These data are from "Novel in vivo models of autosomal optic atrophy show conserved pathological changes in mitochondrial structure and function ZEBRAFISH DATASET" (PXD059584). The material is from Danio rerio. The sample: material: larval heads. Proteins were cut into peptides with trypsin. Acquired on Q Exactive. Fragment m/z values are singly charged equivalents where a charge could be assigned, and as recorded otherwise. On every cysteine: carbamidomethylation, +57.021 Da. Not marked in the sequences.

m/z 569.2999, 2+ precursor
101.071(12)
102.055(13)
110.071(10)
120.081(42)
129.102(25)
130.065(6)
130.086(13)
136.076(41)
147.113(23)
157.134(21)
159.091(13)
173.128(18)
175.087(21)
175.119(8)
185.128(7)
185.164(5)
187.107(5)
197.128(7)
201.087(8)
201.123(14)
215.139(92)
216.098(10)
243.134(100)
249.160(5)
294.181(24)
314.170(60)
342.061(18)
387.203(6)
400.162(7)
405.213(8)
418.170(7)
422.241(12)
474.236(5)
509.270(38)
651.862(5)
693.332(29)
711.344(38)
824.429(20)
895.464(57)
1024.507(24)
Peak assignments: 101.07 = imm. Q, 102.06 = imm. E, 120.08 = imm. F, 129.10 = y1-H2O+, 130.09 = y1-NH3+, 147.11 = y1+, 157.13 = int AI-CO, 159.09 = imm. W, 185.13 = int AI, 201.09 = int EA, 215.14 = a2+, 216.10 = int SQ, 243.13 = b2+, 294.18 = y2+, 314.17 = b3+, 387.20 = int AIW[Oxidation], 400.16 = int W[Oxidation]SQ-H2O, 405.21 = y3-NH3+, 418.17 = int W[Oxidation]SQ, 422.24 = y3+, 474.24 = int AIW[Oxidation]S, 509.27 = y4+, 693.33 = y5-H2O+, 711.34 = y5+, 824.43 = y6+, 895.46 = y7+, 1024.51 = y8+
Call: IEAIW[Oxidation]SQFK
Confidence in the match: 0.90
Calculated mass: 1136.5866 Da
Error: -1.2 ppm
Explained intensity: 81%
Backbone bonds with an ion: 8 of 8
Observed mass: 1136.585 Da
Residues whose order the peaks leave open: none